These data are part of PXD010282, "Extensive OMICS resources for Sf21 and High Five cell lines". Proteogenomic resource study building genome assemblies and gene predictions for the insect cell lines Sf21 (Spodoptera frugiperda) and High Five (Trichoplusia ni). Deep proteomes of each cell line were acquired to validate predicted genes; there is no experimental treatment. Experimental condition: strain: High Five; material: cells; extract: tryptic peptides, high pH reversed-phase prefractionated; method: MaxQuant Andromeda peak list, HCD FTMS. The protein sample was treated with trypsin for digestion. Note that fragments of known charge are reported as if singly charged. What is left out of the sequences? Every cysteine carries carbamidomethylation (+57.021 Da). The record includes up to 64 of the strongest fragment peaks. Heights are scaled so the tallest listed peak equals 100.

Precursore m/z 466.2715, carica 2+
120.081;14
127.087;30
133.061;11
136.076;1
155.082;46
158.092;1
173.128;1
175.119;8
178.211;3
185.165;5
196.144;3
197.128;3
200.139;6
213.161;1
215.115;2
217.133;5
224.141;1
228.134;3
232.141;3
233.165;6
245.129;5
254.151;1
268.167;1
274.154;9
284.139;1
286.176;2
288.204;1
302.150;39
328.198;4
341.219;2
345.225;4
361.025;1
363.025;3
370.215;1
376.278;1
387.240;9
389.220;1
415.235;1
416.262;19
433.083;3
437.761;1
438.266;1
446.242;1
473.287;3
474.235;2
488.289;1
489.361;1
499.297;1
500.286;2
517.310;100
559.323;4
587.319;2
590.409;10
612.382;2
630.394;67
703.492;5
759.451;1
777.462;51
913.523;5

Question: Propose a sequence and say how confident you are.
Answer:
  GPFITALGR: near certain

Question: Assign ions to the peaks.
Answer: 175.119 y(1); 232.141 y(2); 345.225 y(3); 416.262 y(4); 517.310 y(5); 630.394 y(6); 777.462 y(7); 437.761 y(8)(2+); 155.082 b(2); 302.150 b(3); 415.235 b(4); 587.319 b(6); 158.092 y(1)-NH3; 215.115 y(2)-NH3; 328.198 y(3)-NH3; 499.297 y(5)-H2O; 500.286 y(5)-NH3; 612.382 y(6)-H2O; 759.451 y(7)-H2O; 284.139 b(3)-H2O; 127.087 a(2); 274.154 a(3); 387.240 a(4); 559.323 a(6); 217.133 int. PF-CO; 245.129 int. PF; 268.167 int. ITA-H2O; 286.176 int. ITA; 120.081 immonium F; 438.266 y(8)(2+) isotope